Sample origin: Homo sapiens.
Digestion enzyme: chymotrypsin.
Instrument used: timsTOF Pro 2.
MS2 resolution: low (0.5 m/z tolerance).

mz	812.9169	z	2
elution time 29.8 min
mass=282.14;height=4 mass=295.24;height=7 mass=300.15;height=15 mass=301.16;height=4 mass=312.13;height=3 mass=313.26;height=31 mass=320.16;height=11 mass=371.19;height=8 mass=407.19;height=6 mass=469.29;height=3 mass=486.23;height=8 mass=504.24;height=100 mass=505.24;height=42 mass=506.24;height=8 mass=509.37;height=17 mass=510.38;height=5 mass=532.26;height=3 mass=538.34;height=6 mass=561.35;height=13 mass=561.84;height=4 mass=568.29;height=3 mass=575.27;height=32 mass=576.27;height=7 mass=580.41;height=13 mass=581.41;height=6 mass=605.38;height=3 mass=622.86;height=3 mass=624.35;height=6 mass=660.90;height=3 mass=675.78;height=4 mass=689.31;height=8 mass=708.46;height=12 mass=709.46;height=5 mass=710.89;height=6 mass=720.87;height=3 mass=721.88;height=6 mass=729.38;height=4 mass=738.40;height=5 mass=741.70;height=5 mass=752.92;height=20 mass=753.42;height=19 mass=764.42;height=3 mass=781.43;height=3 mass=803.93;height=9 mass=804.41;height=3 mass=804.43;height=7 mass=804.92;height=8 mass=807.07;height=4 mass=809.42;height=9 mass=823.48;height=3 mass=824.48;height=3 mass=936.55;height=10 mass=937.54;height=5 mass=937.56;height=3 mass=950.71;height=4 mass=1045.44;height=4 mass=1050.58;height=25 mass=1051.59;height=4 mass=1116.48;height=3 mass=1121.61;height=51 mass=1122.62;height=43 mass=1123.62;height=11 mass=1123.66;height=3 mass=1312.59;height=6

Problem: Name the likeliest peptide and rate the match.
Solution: KAIPVAQDLNAPSDW
Certainty: 99%

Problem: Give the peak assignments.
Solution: 295.24 b3-H2O | 313.26 b3 | 320.16 y2 | 407.19 y3 | 486.23 y4-H2O | 504.24 y4 | 505.24 y4 M+1 | 509.37 b5 | 510.38 b5 M+1 | 561.35 b11++ | 575.27 y5 | 576.27 y5 M+1 | 580.41 b6 | 581.41 b6 M+1 | 689.31 y6 | 708.46 b7 | 709.46 b7 M+1 | 803.93 p-H2O++ | 823.48 b8 | 936.55 b9 | 937.54 b9 M+1 | 1045.44 y9 | 1050.58 b10 | 1051.59 b10 M+1 | 1116.48 y10 | 1121.61 b11 | 1122.62 b11 M+1 | 1312.59 y12

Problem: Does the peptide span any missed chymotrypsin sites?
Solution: Yes; the enzyme missed 1, after L9.

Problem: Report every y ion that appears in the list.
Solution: y2, y3, y4, y5, y6, y9, y10 and y12.

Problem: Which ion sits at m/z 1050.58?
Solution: At m/z 1050.58 the ion is b10, which denotes the first 10 residues (KAIPVAQDLN), charge 1+.

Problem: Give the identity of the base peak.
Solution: m/z 504.24 is labelled y4, which refers to the last 4 residues (PSDW), charge 1+.